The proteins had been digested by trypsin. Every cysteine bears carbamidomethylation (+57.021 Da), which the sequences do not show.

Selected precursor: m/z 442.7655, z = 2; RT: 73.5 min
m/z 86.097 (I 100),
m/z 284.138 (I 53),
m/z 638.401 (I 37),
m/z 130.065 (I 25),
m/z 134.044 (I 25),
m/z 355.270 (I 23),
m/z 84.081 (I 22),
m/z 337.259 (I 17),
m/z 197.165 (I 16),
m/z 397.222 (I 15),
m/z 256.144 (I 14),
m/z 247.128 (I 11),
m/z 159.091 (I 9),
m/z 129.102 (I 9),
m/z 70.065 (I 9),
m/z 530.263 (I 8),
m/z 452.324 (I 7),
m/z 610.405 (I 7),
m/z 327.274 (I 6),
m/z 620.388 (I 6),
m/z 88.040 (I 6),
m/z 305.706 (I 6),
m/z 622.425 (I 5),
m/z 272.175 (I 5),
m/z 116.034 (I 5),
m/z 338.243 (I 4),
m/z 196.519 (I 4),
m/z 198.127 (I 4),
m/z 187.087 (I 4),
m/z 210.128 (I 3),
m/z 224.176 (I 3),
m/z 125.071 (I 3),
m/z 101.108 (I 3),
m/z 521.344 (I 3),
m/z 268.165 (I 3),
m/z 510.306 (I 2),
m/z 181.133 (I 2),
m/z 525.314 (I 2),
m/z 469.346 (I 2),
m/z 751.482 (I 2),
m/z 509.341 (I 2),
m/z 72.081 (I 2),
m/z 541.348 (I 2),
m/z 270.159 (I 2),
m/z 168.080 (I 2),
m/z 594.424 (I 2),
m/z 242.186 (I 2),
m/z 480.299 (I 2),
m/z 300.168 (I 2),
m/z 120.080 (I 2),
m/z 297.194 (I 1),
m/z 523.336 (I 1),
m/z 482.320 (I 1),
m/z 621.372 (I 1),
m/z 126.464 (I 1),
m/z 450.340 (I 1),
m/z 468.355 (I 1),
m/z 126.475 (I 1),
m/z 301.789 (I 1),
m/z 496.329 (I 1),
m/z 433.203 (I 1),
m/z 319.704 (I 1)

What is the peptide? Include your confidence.
KLLPWLD
Probability correct: 95%

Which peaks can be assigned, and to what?
70.07 is imm P | 84.08 is imm K-NH3 | 86.10 is imm L/I | 88.04 is imm D | 101.11 is a1 | 116.03 is y1-H2O | 134.04 is y1 | 159.09 is imm W | 224.18 is b2-H2O | 242.19 is b2 | 247.13 is y2 | 256.14 is PW-CO internal | 272.18 is WL-CO internal | 284.14 is PW internal | 300.17 is WL internal | 319.70 is b5 2+ | 327.27 is a3 | 337.26 is b3-H2O | 338.24 is b3-NH3 | 355.27 is b3 | 397.22 is LPW internal | 433.20 is y3 | 452.32 is b4 | 510.31 is LLPW internal | 530.26 is y4 | 610.41 is a5 | 620.39 is b5-H2O | 621.37 is b5-NH3 | 638.40 is b5 | 751.48 is b6

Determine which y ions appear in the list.
y1, y2, y3 and y4.